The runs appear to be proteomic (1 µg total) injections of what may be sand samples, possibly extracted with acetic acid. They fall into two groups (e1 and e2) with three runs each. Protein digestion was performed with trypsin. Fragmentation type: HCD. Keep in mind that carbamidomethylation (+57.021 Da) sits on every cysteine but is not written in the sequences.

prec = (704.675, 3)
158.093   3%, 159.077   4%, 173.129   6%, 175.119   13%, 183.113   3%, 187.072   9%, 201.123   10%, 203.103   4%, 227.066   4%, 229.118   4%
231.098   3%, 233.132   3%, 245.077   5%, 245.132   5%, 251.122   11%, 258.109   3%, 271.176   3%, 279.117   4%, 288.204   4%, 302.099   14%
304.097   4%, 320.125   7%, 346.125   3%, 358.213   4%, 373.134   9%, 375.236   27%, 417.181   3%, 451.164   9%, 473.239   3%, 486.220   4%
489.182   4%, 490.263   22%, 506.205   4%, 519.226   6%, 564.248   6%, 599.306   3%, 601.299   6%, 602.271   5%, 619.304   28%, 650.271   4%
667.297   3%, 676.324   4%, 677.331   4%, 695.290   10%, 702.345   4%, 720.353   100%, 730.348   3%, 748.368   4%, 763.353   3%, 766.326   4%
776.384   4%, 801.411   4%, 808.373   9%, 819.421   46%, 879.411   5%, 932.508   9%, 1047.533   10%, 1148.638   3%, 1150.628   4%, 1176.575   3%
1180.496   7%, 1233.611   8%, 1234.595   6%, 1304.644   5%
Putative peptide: MFGDMLLAGEDLVTEDSLR - very high
Theoretical neutral mass: 2110.9915 Da | Share of listed intensity explained: 84% | Measured neutral mass: 2111.003 Da
Peak annotations:
175.119	y1
288.204	y2
375.236	y3
490.263	y4
619.304	y5
720.353	y6
819.421	y7
932.508	y8
1047.533	y9
1176.575	y10
1304.644	y12
279.117	b2
451.164	b4
695.290	b6
808.373	b7
879.411	b8
1180.496	b11
158.093	y1-NH3
271.176	y2-NH3
358.213	y3-NH3
473.239	y4-NH3
601.299	y5-H2O
702.345	y6-H2O
801.411	y7-H2O
251.122	a2
667.297	a6
159.077	int. GE-CO
173.129	int. VT-CO
183.113	int. VT-H2O
187.072	int. GE
201.123	int. VT
203.103	int. TE-CO
227.066	int. ED-H2O
229.118	int. DL
231.098	int. TE
245.077	int. ED
245.132	int. ML
258.109	int. AGE
302.099	int. GED
304.097	int. GDM
320.125	int. FGD
346.125	int. TED
373.134	int. AGED
417.181	int. GDML